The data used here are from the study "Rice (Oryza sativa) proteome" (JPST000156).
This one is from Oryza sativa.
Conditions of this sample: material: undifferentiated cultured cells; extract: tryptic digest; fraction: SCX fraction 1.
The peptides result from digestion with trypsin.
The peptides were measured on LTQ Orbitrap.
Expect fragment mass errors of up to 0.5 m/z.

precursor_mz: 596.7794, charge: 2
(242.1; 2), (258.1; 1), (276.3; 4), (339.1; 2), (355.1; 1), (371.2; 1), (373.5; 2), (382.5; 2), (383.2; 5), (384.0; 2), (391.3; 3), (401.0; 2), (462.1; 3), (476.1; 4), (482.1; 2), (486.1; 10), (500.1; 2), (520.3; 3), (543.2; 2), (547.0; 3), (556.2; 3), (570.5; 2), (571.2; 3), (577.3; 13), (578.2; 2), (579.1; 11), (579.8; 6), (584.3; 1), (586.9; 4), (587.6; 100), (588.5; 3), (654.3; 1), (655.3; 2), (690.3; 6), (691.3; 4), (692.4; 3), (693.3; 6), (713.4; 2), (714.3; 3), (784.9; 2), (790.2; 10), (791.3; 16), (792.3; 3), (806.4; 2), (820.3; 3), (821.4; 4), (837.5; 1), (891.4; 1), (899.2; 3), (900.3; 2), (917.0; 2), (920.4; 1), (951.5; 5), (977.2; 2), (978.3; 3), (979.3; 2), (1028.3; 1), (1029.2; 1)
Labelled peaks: 276.3 -> y2+ +EK | 391.3 -> y3+ +D | 462.1 -> y4+ +A | 577.3 -> y5+ +D | 690.3 -> y6+ +I | 951.5 -> y8+ +NM[Oxidation] | 820.3 -> y7-NH3+ | 339.1 -> b3-NH3+ | 486.1 -> b4-NH3+ | 714.3 -> b6-NH3+ | 587.6 -> precursor-H2O++ | 578.2 -> y5+ M+1 | 691.3 -> y6+ M+1
Call: QLNM[Oxidation]IDADEK - 0.99
Elemental formula: C48H81N13O20S
Bonds covered: 6 of 9
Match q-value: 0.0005
Organism: Oryza sativa
Stretches of unproven order: Q1-L2, N3-M4, E9-K10